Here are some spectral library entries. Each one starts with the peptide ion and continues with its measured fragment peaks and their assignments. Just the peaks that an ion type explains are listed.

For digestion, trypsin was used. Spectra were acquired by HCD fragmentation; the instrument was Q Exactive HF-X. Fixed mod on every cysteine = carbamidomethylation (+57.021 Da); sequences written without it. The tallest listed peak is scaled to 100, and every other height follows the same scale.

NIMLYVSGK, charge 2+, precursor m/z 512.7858
[104.0547,8] "M immonium";
[129.1041,58] "y1-H2O";
[136.0775,53] "Y immonium";
[147.1149,7] "y1";
[200.1421,100] "a2";
[217.1408,9] "internal IM-CO";
[228.1375,24] "b2";
[245.1354,7] "internal IM";
[291.1702,24] "y3";
[359.1782,7] "b3";
[390.2384,11] "y4";
[399.2171,10] "y7²⁺";
[408.2008,9] "internal MLY";
[504.2789,13] "precursor-NH3²⁺";
[553.3080,15] "y5";
[666.3950,15] "y6";
[797.4332,50] "y7"
Match confidence: very strong